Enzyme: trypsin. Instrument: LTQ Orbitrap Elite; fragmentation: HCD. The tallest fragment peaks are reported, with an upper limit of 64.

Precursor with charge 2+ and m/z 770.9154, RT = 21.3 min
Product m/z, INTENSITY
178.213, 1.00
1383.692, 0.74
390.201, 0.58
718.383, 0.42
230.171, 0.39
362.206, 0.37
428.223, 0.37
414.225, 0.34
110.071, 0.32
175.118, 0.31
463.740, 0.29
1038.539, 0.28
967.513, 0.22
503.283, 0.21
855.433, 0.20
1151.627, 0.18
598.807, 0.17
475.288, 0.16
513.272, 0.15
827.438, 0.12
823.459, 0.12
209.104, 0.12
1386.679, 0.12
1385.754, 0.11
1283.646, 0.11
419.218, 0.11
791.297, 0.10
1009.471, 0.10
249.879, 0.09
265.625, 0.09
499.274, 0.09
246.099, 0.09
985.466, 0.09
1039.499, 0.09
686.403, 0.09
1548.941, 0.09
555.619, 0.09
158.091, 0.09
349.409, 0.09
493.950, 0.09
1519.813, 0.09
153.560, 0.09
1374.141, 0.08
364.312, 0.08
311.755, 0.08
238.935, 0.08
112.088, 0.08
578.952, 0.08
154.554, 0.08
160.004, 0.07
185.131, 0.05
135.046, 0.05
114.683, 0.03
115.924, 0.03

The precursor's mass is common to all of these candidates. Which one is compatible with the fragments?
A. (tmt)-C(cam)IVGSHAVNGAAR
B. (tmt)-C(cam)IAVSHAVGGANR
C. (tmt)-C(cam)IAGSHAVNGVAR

Answer: C ((tmt)-C(cam)IAGSHAVNGVAR). The counts of b and y ions that match are 5 for A, 6 for B and 14 for C.

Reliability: 0.99
Peak annotations: [(110.071, "immonium H"), (112.088, "immonium R-NH3"), (158.091, "y1-NH3"), (175.118, "y1"), (209.104, "int HA"), (230.171, "intact tag"), (362.206, "a1"), (390.201, "b1"), (419.218, "b6-H2O²⁺"), (428.223, "b6²⁺"), (463.740, "b7²⁺"), (475.288, "a2"), (503.283, "b2"), (513.272, "b8²⁺"), (598.807, "b10²⁺"), (686.403, "y7"), (718.383, "b5"), (823.459, "y8"), (827.438, "a6"), (855.433, "b6"), (967.513, "y10"), (1038.539, "y11"), (1151.627, "y12")]